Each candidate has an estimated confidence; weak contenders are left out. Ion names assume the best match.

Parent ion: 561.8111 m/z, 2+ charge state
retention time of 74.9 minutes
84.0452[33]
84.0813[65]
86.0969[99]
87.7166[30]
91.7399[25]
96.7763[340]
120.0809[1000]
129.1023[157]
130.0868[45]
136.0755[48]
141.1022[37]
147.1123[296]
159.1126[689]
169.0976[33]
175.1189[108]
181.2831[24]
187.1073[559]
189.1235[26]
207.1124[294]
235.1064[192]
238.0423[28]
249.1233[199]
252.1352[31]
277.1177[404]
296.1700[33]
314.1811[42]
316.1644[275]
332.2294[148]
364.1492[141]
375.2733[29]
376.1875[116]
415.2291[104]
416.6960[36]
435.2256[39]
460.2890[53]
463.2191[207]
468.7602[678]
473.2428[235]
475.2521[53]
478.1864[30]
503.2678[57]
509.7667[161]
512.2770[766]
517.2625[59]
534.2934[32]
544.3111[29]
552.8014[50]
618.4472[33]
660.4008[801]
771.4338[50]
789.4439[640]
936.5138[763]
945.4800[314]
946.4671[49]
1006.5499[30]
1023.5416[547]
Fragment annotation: 84.0452: immonium E-H2O | 84.0813: immonium K-NH3 | 120.0809: immonium F | 129.1023: y1-H2O | 130.0868: y1-NH3 | 147.1123: y1 | 159.1126: a2 | 169.0976: b2-H2O | 187.1073: b2 | 207.1124: int SF-CO | 235.1064: int SF | 249.1233: int FE-CO | 277.1177: int FE | 314.1811: int QGK | 316.1644: b3-H2O | 332.2294: y3 | 364.1492: int SFE | 376.1875: int FEV | 415.2291: int TQGK | 435.2256: a4 | 460.2890: y4 | 463.2191: b4 | 468.7602: y8^2+ | 503.2678: y9-H2O^2+ | 512.2770: y9^2+ | 544.3111: y5-NH3 | 552.8014: precursor-H2O^2+ | 660.4008: y6 | 771.4338: y7-H2O | 789.4439: y7 | 936.5138: y8 | 1023.5416: y9
Ranking:
* VSFEVTQGKK (prob. 99%)
Modified residues: none; Chemical formula: C50H83N13O16; Monoisotopic mass: 1121.6081 Da; Precursor mass error: -0.4 ppm; Precursor neutral mass: 1121.608 Da

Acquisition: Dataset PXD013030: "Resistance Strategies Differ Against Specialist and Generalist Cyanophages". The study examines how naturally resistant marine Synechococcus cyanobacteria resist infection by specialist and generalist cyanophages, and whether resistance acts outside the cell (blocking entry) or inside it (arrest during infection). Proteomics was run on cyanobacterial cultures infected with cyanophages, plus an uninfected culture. Conditions of this sample: organism: Synechococcus; treatment: cyanophage infection. The digest was prepared with trypsin. The instrument was Q Exactive, and the fragmentation method was HCD.